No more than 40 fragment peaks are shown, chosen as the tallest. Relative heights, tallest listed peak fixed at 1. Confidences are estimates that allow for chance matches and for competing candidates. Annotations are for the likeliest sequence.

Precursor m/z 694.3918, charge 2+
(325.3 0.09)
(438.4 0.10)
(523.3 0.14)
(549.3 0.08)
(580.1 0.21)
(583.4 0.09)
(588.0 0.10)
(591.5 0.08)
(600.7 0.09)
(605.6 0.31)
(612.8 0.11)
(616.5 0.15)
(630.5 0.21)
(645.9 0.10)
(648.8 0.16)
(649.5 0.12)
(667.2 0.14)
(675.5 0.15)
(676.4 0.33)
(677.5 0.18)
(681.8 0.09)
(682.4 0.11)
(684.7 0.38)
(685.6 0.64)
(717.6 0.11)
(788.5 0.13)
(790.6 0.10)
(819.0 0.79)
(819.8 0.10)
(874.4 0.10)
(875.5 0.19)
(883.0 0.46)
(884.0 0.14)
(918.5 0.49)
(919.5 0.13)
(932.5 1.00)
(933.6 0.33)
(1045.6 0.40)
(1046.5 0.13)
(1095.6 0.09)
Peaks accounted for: 616.5 [y5], 788.5 [y7 +GD], 875.5 [y8 +S], 932.5 [y9 +G], 1045.6 [y10 +I], 523.3 [y10++], 580.1 [y11++ +L], 630.5 [y12++ +T], 325.3 [b4-H2O], 1095.6 [b12-H2O], 438.4 [b5-H2O or y8++], 685.6 [parent-H2O++], 933.6 [y9 M+1], 1046.5 [y10 M+1]
Possible peptides: {"GATLIGSGDEVLKK": "high, 99%"}
Error: -2.0 ppm
Bonds covered: 7 of 13
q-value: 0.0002
Precursor neutral mass: 1386.769 Da
Residues whose order the peaks leave open: G1-A2, G8-D9, E10-K14

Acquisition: Species listed for the study: Bathymodiolus thermophilus and Bathymodiolus azoricus. The sample: material: gill tissue. The digesting enzyme was trypsin. The fragment scans are low resolution (about ±0.5 m/z).